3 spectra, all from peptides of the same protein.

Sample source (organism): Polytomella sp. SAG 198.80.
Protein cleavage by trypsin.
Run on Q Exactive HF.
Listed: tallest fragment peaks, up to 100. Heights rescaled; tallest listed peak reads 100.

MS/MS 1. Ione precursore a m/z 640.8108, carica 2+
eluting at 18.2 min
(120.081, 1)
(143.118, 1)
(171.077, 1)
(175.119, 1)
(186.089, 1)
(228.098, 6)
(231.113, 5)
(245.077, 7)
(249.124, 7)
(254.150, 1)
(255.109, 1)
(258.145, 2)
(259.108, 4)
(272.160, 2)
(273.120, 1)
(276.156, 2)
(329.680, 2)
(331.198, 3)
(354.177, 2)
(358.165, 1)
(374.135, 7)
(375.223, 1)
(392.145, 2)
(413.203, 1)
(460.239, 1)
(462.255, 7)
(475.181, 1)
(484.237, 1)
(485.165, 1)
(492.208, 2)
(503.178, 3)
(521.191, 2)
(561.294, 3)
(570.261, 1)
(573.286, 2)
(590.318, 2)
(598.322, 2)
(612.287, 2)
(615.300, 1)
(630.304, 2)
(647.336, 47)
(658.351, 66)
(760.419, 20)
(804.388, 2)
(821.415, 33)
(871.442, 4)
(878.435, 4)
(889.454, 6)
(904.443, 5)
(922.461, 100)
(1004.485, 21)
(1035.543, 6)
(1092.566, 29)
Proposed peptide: EFDEIGQSVEK
Est. probability: 90%
Alternatives: nothing close
Peak annotations:
- imm F, 120.081
- a2, 249.124
- internal GQS-H2O, 255.109
- y2-H2O, 258.145
- b2-H2O, 259.108
- internal GQS, 273.120
- y2, 276.156
- b3-H2O, 374.135
- y3, 375.223
- b3, 392.145
- y4, 462.255
- b4-H2O, 503.178
- b4, 521.191
- y5-NH3, 573.286
- y5, 590.318
- y6-NH3, 630.304
- y6, 647.336
- y7, 760.419
- y8-H2O, 871.442
- y8, 889.454
- y9, 1004.485

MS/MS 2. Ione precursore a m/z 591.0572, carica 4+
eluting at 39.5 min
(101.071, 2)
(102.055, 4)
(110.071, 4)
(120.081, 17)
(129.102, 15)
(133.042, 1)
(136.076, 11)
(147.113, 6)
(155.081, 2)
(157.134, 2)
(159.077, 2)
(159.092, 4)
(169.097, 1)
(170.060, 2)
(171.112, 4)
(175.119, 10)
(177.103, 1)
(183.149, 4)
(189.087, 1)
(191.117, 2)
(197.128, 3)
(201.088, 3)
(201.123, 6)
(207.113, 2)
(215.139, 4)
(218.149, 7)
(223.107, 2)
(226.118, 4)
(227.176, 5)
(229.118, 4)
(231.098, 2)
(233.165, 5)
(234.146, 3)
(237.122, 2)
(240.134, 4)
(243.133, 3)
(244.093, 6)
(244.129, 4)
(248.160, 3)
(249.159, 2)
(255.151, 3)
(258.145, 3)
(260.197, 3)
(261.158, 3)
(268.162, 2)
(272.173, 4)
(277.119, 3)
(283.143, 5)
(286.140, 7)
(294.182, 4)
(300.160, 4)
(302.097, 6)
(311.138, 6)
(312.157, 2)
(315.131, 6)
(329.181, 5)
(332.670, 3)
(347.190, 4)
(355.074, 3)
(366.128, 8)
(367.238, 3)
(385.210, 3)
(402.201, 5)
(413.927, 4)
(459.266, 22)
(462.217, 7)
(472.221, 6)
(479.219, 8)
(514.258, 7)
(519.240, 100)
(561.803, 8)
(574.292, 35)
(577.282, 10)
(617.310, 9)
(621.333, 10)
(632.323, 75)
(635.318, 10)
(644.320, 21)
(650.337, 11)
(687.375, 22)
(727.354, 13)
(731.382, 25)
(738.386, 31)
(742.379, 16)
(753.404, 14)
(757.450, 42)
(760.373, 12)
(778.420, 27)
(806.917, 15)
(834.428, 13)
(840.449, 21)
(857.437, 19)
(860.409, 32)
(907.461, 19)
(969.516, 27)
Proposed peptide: DKGTLSEEKLGELTEVLGDEAK
Est. probability: 99%
Alternatives: nothing close
Peak annotations:
- imm E, 102.055
- y1-H2O, 129.102
- y1, 147.113
- y2-NH3, 201.123
- y2, 218.149
- b2-H2O, 226.118
- b2, 244.129
- b5 2+, 258.145
- b3-H2O, 283.143
- internal LGD, 286.140
- internal GDE, 302.097
- y3-H2O, 329.181
- y3, 347.190
- b4, 402.201
- y4, 462.217
- y5, 519.240
- y6, 632.323
- b12-H2O 2+, 635.318
- b12 2+, 644.320
- y7, 731.382
- b14-H2O 2+, 742.379
- b15-H2O 2+, 806.917
- b8, 860.409

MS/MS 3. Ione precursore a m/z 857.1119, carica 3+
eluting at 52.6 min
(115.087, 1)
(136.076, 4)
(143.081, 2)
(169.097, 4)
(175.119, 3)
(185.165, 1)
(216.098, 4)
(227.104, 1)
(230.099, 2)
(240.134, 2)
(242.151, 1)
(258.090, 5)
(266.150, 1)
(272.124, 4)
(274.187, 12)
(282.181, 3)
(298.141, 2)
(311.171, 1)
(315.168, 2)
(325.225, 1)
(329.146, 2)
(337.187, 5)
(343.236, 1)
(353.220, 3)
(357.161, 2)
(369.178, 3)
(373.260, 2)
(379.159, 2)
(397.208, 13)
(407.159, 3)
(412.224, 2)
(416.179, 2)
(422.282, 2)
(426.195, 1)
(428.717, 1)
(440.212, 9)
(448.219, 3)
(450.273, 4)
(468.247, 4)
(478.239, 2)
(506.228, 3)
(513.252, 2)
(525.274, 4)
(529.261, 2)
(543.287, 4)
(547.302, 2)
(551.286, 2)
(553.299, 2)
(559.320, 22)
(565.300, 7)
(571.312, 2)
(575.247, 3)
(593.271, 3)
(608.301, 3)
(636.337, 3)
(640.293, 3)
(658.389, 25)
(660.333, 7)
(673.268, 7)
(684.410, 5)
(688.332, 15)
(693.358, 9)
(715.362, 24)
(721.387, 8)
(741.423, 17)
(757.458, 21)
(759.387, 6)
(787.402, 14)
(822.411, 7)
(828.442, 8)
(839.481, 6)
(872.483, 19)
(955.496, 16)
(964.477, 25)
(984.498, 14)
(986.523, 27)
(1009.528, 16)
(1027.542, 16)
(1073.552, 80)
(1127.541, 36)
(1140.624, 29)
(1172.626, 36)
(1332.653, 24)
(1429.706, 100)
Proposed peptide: LGSIIQEATNIPC[+57.0215]VSNDVVGEVVR
Est. probability: 99%
Alternatives: nothing close
Peak annotations:
- y1, 175.119
- internal TN, 216.098
- b3-H2O, 240.134
- internal IQ, 242.151
- internal PC[+57.0215], 258.090
- y2, 274.187
- internal QEA, 329.146
- b4-H2O, 353.220
- internal PC[+57.0215]V, 357.161
- y3, 373.260
- internal EATN, 416.179
- y5, 559.320
- y6, 658.389
- y13 2+, 715.362
- y7, 757.458
- y8, 872.483
- y9, 986.523
- b10-H2O, 1009.528
- b10, 1027.542
- y10, 1073.552
- b11, 1140.624
- y11, 1172.626
- y12, 1332.653
- y13, 1429.706

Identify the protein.
Nucleolar protein 56 (PPAR00522_LOCUS3301, A0A7S0YB79, Polytomella parva).

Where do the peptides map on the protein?
EFDEIGQSVEK (20-30), LGSIIQEATNIPCVSNDVVGEVVR (103-126), DKGTLSEEKLGELTEVLGDEAK (222-243).

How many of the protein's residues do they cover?
They account for 57 of the protein's 478 residues (12%).